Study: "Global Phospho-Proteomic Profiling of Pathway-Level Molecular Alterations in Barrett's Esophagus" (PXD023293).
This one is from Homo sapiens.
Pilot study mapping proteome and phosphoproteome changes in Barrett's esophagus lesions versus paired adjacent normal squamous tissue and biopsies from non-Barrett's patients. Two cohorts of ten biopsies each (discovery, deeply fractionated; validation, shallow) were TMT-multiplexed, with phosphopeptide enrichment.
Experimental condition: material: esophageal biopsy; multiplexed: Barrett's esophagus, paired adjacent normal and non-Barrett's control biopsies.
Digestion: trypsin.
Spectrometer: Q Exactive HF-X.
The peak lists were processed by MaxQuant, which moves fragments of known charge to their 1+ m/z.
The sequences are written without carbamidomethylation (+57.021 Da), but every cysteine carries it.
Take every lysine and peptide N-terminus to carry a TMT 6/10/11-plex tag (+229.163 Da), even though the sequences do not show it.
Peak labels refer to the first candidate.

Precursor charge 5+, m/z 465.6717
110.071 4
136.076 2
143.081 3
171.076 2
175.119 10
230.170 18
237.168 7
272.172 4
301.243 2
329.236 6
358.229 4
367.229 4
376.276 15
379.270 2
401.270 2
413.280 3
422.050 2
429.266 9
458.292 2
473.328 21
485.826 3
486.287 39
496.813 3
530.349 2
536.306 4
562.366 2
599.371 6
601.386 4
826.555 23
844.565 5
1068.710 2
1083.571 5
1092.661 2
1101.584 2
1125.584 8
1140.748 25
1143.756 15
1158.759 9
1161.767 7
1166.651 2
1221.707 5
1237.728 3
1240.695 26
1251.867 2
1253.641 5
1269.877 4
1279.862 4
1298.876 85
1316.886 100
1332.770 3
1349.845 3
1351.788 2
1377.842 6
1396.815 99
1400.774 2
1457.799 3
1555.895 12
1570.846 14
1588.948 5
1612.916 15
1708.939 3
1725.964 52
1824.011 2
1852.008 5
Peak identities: 230.170 (tag ion), 237.168 (y2++), 358.229 (b2), 376.276 (y1), 401.270 (a3), 429.266 (b3), 458.292 (a4), 473.328 (y2), 486.287 (b4), 530.349 (y3), 599.371 (b5), 601.386 (y4), 1083.571 (y9-H2O), 1101.584 (y9), 1555.895 (y11), 1612.916 (y12), 1708.939 (y13-NH3), 1725.964 (y13), 1824.011 (a16), 1852.008 (b16)
Proposed peptide: GAAGLP[Oxidation]GPKGDRGDAGPK (85%); something unlisted (15%)
Modifications: oxidation on P6 | Elemental formula: C92[13C]12H173N26[15N]3O30 | Error: +0.2 ppm | Cleavages seen: 11 of 17 | Protein: Collagen alpha-1(I) chain (COL1A1, P02452) | Order not fixed by the main ion series: G1-A2, P8-K9, G10-D14